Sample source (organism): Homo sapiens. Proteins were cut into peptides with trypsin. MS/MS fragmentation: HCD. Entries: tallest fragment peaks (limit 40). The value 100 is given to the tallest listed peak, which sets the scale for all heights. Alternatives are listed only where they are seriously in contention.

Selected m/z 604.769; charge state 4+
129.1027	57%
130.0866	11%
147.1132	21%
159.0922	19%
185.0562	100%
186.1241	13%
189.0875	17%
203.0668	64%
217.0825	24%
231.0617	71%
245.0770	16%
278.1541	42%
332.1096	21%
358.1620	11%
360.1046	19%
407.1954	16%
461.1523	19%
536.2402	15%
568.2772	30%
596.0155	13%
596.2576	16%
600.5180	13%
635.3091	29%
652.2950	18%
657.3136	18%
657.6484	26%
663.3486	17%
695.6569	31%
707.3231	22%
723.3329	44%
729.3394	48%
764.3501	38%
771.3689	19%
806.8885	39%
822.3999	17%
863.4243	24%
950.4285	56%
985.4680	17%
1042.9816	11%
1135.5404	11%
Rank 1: DDTDDEIAKYDGKWEVEEMK
How sure: 0.99
Lower-ranked matches: none in contention
Bonds covered: 15 of 19
Protein: Calnexin (CANX, P27824)
Residues the ladder does not order: D5-E6, Y10-D11, G12-K13
Peak labels:
129.1027	57% = y1-H2O
130.0866	11% = y1-NH3
147.1132	21% = y1
159.0922	19% = immonium W
185.0562	100% = ?
186.1241	13% = internal-GK
189.0875	17% = internal-DT-CO
203.0668	64% = a2
217.0825	24% = internal-DT
231.0617	71% = b2
245.0770	16% = internal-DE
278.1541	42% = y2
332.1096	21% = b3
358.1620	11% = internal-DEI
360.1046	19% = internal-DDE
407.1954	16% = y3
461.1523	19% = internal-TDDE
536.2402	15% = y4
568.2772	30% = y9++
596.0155	13% = ?
596.2576	16% = ?
600.5180	13% = prec-NH3++++
635.3091	29% = y5
652.2950	18% = ?
657.3136	18% = y16+++
657.6484	26% = y16+++ isotope
663.3486	17% = ?
695.6569	31% = y17+++
707.3231	22% = y11++
723.3329	44% = ?
729.3394	48% = y18+++
764.3501	38% = y6
771.3689	19% = y12++
806.8885	39% = y13++
822.3999	17% = ?
863.4243	24% = y14++
950.4285	56% = y7
985.4680	17% = y16++
1042.9816	11% = y17++
1135.5404	11% = y9